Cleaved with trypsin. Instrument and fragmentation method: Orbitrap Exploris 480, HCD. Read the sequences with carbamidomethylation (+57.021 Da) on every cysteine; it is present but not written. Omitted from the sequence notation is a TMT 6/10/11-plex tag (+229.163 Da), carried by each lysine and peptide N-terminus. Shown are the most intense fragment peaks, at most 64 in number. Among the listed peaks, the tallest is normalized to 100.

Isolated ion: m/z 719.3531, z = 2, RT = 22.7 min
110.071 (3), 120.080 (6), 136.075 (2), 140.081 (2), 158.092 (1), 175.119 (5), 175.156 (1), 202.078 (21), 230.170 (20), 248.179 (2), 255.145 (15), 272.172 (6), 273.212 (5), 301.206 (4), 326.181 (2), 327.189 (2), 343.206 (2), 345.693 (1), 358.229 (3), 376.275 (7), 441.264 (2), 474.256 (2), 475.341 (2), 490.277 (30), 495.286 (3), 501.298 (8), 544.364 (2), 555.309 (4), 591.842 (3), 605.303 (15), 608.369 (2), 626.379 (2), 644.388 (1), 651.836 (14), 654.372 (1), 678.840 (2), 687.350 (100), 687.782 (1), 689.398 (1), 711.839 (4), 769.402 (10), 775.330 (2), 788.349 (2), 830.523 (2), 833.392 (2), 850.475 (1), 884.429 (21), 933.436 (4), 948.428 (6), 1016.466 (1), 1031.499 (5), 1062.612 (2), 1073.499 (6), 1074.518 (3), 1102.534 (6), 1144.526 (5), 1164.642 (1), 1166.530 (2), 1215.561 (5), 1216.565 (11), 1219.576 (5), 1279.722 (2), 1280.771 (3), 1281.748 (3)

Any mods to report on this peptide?
Reportable modification: yes; oxidation on M3.

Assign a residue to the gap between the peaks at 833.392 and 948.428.
Between the peaks lies a gap of 115.036, matching aspartate (D), for which the residue mass is 115.027.

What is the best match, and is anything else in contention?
{"AGM[Oxidation]NVDDFAPR": "confident"}

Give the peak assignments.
[(175.12, "y1 +R"), (272.17, "y2 +P"), (343.21, "y3 +A"), (490.28, "y4 +F"), (605.30, "y5 +D"), (933.44, "y8 +NVD"), (301.21, "b1 +A"), (358.23, "b2 +G"), (833.39, "b6"), (948.43, "b7 +D"), (1166.53, "b9 +FA"), (158.09, "y1-NH3"), (255.15, "y2-NH3"), (326.18, "y3-NH3"), (1073.50, "y10-CH4SO"), (441.26, "b3-CH4SO"), (555.31, "b4-CH4SO"), (654.37, "b5-CH4SO"), (769.40, "b6-CH4SO"), (884.43, "b7-CH4SO"), (1031.50, "b8-CH4SO"), (1102.53, "b9-CH4SO"), (273.21, "a1"), (687.35, "prec-CH4SO++"), (120.08, "imm F"), (230.17, "tag ion")]

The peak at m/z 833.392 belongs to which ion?
The ion b6 accounts for m/z 833.392: the first 6 residues (AGMNVD), charge 1+.